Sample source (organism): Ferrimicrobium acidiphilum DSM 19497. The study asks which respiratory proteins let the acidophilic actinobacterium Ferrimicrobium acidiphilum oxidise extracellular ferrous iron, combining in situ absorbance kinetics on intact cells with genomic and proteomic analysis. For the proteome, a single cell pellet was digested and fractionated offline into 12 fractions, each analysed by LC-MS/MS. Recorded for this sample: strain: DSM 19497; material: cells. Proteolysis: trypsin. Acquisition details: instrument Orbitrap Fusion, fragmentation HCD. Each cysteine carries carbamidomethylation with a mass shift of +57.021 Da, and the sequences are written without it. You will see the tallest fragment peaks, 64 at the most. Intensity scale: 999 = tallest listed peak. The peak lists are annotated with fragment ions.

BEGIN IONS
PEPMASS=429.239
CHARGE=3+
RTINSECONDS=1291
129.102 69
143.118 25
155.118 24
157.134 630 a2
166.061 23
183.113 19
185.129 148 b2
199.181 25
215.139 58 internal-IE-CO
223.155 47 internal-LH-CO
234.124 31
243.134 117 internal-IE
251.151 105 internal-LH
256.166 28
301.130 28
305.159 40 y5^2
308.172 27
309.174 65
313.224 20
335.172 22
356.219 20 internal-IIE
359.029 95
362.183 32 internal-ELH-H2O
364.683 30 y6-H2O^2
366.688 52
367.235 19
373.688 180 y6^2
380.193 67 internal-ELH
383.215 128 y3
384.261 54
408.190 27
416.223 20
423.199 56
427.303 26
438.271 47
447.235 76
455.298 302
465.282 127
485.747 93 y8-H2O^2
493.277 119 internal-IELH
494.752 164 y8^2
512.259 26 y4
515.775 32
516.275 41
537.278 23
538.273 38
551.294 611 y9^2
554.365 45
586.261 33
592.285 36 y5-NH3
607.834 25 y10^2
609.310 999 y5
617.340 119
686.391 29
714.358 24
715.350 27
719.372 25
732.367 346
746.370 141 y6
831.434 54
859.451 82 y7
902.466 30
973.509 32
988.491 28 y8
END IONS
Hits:
  AIIELHPEHRA (prob. 99%)
PTMs: none
Elemental formula: C57H92N18O16
Calculated mass: 1284.6939 Da
Share of listed intensity explained: 64%
Cleavages seen: 8 of 10
Source protein: Small ribosomal subunit protein uS9 (rpsI, A0A0D8FYR6)
Protein positions: 86-96
Cleavage: one end was not made by the enzyme